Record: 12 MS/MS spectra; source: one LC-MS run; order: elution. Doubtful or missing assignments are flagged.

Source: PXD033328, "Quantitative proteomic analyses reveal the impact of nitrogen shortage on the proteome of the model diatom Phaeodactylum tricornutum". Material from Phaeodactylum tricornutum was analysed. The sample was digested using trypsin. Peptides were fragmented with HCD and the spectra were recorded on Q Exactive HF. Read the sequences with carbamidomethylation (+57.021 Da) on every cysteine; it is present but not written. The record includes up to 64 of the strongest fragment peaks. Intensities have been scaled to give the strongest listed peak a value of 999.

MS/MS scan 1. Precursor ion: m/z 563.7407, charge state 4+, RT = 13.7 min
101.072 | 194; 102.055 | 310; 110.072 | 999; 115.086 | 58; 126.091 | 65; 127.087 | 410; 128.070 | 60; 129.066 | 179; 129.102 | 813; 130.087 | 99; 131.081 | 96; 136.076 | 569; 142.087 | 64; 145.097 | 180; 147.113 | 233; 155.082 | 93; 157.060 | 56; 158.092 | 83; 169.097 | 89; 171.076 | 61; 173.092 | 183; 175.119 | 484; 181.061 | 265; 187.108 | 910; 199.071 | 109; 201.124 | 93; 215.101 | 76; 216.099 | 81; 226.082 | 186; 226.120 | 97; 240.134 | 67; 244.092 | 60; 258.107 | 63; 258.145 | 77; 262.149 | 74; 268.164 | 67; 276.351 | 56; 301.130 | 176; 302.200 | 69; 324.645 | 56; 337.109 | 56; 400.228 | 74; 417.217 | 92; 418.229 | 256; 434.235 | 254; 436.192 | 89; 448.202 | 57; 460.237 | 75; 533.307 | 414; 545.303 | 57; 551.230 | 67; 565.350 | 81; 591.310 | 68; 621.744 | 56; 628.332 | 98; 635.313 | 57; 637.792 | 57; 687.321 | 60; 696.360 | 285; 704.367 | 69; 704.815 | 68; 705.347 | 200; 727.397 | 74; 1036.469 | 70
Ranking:
  ENQCYHEQESNHYVSTAR, probability 90%
Labelled peaks:
mz,ion
101.072,Q immonium
102.055,a(1)
110.072,H immonium
136.076,Y immonium
158.092,y(1)-NH3
175.119,y(1)
216.099,a(2)
226.082,b(2)-H2O
244.092,b(2)
417.217,y(7)++
434.235,y(4)
533.307,y(5)
637.792,y(11)-NH3++
696.360,y(6)

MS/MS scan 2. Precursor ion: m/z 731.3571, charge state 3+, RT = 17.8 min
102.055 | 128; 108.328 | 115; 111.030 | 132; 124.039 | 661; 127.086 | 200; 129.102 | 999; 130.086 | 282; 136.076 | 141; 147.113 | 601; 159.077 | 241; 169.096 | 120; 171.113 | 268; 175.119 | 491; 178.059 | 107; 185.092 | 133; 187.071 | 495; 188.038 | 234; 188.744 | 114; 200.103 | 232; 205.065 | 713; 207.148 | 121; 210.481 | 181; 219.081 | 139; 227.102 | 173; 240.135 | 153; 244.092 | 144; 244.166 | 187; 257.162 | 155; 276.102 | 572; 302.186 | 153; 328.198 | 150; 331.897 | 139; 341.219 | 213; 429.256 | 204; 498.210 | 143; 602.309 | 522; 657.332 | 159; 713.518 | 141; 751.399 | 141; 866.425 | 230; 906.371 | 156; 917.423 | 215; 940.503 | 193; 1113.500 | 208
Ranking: no confident match

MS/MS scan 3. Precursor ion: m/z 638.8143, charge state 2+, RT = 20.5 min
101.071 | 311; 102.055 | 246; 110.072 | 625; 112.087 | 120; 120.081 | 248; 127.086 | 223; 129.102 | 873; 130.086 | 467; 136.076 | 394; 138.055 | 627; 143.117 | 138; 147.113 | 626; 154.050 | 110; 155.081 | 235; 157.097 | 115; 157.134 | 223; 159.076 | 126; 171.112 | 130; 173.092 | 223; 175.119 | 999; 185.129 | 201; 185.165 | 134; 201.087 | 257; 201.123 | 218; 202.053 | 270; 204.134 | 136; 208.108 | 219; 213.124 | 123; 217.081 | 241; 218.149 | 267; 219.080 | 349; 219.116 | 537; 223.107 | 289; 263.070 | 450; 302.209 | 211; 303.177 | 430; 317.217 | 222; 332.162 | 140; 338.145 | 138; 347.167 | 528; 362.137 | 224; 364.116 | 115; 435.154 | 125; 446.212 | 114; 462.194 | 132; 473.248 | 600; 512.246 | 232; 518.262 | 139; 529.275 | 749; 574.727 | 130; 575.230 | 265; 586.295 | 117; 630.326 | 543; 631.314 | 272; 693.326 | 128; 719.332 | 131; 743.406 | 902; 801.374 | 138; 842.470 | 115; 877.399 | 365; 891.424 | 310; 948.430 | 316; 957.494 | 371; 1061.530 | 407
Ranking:
  ATM[+15.9949]DVLTPEQR, probability 99%
Labelled peaks:
mz,ion
101.071,Q immonium
102.055,E immonium
112.087,R-NH3 immonium
155.081,b(2)-H2O
173.092,b(2)
175.119,y(1)
303.177,y(2)
362.137,internal-M[+15.9949]DV
364.116,internal-TM[+15.9949]D
435.154,b(4)
512.246,y(4)-NH3
529.275,y(4)
630.326,y(5)
743.406,y(6)
842.470,y(7)
957.494,y(8)

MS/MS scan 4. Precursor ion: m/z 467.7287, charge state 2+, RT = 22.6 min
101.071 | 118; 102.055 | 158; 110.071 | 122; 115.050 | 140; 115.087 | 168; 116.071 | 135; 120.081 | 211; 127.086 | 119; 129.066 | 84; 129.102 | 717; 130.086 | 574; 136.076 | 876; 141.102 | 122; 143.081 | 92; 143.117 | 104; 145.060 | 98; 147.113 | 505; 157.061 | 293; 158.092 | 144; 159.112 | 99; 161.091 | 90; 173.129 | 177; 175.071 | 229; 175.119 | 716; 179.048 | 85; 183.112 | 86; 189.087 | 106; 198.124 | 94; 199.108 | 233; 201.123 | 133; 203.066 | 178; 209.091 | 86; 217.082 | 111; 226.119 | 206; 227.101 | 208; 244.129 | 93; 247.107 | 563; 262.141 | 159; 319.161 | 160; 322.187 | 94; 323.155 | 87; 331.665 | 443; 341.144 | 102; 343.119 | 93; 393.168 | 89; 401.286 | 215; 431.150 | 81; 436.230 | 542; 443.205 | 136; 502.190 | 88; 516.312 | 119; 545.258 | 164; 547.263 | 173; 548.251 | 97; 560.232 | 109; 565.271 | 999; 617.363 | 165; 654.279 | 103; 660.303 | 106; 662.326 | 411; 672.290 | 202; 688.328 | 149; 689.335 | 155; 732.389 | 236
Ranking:
  SDDTDLIR, probability 90%
Labelled peaks:
mz,ion
158.092,y(1)-NH3
175.071,a(2)
175.119,y(1)
203.066,b(2)
401.286,y(3)
516.312,y(4)
617.363,y(5)
732.389,y(6)

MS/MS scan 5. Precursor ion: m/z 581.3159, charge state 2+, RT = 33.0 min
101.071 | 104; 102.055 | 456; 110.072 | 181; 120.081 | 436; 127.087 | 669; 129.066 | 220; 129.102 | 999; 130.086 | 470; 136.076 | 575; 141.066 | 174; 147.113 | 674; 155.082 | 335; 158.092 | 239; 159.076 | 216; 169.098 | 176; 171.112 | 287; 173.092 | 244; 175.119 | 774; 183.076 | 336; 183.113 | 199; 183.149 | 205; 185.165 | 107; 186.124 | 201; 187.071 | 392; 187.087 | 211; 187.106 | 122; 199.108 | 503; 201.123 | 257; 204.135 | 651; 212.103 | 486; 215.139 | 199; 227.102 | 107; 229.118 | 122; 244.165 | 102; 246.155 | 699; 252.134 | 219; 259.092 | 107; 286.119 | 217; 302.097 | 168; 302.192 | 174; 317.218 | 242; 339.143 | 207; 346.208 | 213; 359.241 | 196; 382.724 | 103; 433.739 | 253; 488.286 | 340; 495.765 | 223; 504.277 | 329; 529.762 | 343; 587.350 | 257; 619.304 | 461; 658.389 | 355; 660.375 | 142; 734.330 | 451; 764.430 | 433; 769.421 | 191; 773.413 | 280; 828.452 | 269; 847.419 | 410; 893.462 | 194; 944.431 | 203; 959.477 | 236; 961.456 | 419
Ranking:
  TLAVLCESLR, probability 35%
  LTDRETSLAR, probability 5%
Labelled peaks, taking the likeliest candidate:
mz,ion
102.055,E immonium
158.092,y(1)-NH3
175.119,y(1)
215.139,b(2)
504.277,y(4)

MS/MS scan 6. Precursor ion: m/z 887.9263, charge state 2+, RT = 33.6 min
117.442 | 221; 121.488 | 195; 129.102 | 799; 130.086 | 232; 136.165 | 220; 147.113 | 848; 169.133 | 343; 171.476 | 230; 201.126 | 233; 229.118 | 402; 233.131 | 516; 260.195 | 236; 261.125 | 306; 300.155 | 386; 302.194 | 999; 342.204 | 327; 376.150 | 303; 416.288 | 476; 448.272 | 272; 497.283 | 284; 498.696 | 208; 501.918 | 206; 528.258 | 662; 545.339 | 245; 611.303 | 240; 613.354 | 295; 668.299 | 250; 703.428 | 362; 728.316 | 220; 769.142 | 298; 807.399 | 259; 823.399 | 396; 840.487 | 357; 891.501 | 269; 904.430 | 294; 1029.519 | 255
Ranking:
  M[+15.9949]LDEATEEHGVVTSLK, probability 90%
Labelled peaks:
mz,ion
129.102,y(1)-H2O
130.086,y(1)-NH3
147.113,y(1)
233.131,a(2)
260.195,y(2)
261.125,b(2)
376.150,b(3)
448.272,y(4)
703.428,y(7)
840.487,y(8)

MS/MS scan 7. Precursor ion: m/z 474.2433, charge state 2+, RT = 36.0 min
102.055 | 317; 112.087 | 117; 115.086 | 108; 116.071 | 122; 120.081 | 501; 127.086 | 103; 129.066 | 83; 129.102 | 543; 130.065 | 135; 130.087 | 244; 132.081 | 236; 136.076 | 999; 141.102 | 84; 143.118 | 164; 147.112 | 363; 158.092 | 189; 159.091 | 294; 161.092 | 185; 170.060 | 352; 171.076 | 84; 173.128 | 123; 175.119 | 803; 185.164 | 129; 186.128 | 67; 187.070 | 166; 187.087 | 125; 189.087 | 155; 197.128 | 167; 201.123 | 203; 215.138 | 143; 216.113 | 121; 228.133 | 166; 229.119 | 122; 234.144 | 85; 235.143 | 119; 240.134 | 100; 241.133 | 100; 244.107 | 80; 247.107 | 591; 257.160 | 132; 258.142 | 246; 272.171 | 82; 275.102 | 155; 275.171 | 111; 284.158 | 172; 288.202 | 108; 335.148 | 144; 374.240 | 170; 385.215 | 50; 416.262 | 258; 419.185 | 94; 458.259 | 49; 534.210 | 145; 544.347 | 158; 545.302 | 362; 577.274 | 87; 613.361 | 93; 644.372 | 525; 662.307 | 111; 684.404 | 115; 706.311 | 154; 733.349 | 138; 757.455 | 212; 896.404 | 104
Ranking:
  [-17.0265]-QYEGIVQK, probability 80%
Labelled peaks:
mz,ion
102.055,E immonium
129.102,y(1)-H2O
130.087,y(1)-NH3
136.076,Y immonium
147.112,y(1)
247.107,a(2)
257.160,y(2)-H2O
258.142,y(2)-NH3
275.102,b(2)
275.171,y(2)
374.240,y(3)
544.347,y(5)

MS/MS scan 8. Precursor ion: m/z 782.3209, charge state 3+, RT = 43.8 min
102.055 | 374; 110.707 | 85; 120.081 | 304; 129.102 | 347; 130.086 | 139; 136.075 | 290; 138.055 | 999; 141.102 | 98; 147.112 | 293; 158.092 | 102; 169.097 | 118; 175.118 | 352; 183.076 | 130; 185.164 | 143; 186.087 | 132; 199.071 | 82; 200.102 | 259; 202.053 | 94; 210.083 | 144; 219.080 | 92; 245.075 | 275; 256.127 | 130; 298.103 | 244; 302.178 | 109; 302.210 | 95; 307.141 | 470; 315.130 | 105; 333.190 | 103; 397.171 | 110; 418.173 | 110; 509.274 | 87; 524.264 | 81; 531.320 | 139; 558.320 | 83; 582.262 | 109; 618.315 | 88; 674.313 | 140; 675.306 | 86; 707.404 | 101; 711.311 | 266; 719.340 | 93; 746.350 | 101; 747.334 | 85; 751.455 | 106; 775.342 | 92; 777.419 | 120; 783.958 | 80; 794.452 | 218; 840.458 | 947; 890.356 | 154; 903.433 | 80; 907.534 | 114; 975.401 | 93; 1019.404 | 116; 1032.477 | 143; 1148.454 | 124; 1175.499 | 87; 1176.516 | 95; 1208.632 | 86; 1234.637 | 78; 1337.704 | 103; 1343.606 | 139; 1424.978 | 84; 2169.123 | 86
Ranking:
  ERECSIDEEEDEIEFQCK, probability 90%
Labelled peaks:
mz,ion
102.055,a(1)
120.081,F immonium
129.102,y(1)-H2O
130.086,y(1)-NH3
147.112,y(1)
307.141,y(2)
418.173,y(3)-NH3
582.262,y(4)
711.311,y(5)
775.342,b(6)
890.356,b(7)
1019.404,b(8)
1148.454,b(9)

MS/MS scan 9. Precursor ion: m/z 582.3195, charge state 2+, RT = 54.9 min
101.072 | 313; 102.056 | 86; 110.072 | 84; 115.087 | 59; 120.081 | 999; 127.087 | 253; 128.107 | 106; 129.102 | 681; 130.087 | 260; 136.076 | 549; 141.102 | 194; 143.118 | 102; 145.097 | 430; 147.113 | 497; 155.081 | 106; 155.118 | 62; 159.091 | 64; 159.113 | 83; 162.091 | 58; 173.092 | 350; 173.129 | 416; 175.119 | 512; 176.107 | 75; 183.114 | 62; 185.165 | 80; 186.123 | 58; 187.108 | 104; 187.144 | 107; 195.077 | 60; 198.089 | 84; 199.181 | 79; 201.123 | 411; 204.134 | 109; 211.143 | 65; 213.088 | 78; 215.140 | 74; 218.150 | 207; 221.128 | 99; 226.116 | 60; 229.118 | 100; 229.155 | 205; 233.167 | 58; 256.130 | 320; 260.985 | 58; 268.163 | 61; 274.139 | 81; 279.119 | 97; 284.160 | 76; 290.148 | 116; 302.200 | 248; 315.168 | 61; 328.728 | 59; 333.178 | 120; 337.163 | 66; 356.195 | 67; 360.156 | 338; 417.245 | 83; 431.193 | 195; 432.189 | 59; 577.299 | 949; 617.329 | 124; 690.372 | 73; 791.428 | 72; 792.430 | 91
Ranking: unidentified

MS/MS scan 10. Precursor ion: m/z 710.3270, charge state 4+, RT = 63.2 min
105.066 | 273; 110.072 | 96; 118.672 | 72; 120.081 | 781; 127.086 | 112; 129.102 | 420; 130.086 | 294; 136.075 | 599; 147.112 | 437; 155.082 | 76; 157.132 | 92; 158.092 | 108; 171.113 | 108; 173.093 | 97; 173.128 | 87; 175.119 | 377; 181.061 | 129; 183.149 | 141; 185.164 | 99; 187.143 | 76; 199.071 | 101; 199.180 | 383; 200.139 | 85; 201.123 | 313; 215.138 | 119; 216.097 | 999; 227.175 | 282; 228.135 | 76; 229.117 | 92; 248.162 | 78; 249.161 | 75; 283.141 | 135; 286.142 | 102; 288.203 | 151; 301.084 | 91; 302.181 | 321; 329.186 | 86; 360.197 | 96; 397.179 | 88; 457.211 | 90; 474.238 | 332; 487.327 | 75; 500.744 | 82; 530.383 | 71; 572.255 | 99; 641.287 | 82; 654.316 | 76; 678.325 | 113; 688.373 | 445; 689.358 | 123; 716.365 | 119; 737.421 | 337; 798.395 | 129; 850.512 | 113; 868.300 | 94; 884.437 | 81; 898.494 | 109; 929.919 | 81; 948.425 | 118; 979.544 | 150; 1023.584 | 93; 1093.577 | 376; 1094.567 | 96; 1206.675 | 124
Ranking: unknown

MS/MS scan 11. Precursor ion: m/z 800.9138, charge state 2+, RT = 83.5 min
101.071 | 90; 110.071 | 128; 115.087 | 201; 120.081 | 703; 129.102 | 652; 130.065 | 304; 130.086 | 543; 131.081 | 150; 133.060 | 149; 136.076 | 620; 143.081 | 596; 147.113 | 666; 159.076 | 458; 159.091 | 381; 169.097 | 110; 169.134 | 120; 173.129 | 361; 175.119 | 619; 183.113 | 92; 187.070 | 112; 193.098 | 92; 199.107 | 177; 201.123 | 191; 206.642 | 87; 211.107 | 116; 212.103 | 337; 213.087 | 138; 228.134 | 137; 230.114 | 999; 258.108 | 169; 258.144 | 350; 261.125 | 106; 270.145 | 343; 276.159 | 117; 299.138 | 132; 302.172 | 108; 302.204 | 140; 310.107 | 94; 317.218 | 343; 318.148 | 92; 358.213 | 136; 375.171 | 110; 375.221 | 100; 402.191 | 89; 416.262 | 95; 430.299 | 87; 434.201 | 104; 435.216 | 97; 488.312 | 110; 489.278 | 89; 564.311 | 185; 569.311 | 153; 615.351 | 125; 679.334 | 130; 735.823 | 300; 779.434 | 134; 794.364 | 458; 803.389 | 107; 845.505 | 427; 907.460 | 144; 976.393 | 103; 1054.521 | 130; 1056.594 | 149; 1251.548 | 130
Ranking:
  AAADDTPNPLFLVEK, probability 95%
Labelled peaks:
mz,ion
115.087,a(2)
120.081,F immonium
129.102,y(1)-H2O
130.086,y(1)-NH3
143.081,b(2)
147.113,y(1)
258.108,internal-AAD
258.144,y(2)-H2O
276.159,y(2)
358.213,internal-PLF
375.221,y(3)
488.312,y(4)
569.311,internal-PNPLF
845.505,y(7)
1056.594,y(9)

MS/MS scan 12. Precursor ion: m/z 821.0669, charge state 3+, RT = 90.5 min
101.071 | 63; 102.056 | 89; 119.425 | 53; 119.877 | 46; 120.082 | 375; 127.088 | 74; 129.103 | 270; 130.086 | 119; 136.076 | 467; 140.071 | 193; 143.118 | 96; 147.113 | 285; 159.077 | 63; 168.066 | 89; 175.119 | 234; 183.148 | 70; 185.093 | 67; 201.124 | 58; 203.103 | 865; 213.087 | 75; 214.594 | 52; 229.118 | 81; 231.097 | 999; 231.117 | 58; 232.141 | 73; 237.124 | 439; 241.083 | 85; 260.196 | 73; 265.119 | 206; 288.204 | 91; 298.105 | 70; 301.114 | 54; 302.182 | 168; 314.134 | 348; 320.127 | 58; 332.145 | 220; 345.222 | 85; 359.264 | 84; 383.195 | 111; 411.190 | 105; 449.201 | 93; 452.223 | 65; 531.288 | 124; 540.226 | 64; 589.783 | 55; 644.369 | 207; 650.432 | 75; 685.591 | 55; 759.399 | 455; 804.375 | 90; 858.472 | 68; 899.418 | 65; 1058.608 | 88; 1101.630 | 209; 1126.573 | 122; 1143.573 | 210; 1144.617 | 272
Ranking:
  EEGIEFVTNADIGNNVDINELR, probability 90%
Labelled peaks:
mz,ion
102.056,a(1)
120.082,F immonium
175.119,y(1)
231.097,a(2)
241.083,b(2)-H2O
288.204,y(2)
298.105,b(3)-H2O
301.114,internal-NAD
411.190,b(4)-H2O
531.288,y(4)
540.226,b(5)-H2O
644.369,y(5)
759.399,y(6)
804.375,b(7)
858.472,y(7)
1143.573,y(10)